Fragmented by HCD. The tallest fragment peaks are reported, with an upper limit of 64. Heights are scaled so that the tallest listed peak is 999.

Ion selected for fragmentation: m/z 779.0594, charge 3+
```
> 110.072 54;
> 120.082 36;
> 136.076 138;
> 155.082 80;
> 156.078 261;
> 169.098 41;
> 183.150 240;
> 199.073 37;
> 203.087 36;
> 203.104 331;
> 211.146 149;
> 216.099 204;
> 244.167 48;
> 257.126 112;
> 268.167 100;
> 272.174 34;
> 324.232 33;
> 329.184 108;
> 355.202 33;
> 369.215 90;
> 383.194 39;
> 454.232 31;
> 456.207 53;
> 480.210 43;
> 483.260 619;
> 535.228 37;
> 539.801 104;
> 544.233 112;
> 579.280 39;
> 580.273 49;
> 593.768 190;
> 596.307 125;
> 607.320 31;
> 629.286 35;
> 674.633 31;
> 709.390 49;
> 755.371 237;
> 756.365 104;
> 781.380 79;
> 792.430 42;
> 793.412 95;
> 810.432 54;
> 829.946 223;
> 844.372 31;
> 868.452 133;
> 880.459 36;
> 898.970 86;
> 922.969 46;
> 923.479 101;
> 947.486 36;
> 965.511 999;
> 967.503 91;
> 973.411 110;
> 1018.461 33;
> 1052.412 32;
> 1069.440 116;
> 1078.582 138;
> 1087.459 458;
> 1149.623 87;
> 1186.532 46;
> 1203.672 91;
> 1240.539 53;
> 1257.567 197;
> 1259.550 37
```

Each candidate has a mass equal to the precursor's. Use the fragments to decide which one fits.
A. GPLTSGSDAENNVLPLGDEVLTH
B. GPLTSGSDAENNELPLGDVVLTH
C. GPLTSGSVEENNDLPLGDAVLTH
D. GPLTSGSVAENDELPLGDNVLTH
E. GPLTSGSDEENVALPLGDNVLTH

E: GPLTSGSDEENVALPLGDNVLTH.

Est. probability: 99%
Ions assigned:
110.072	immonium H
155.082	b2
156.078	y1
183.150	internal PL-CO
211.146	internal PL
257.126	y2
268.167	b3
324.232	internal LPL
369.215	b4
383.194	internal PLGD
483.260	y9²⁺
539.801	y10²⁺
596.307	internal PLGDNV
755.371	y7
844.372	b9
868.452	y8
965.511	y9
973.411	b10
1069.440	b11-H2O
1087.459	b11
1149.623	y11
1186.532	b12
1240.539	b13-NH3
1257.567	b13
Likely interfering peptide: TNLYWPGTAEPLLVSSPEHPK, charge 3, m/z 779.41; its peaks: b2 216.099, y2 244.167, b3 329.184, y5 607.320, y8 880.459, y11 1203.672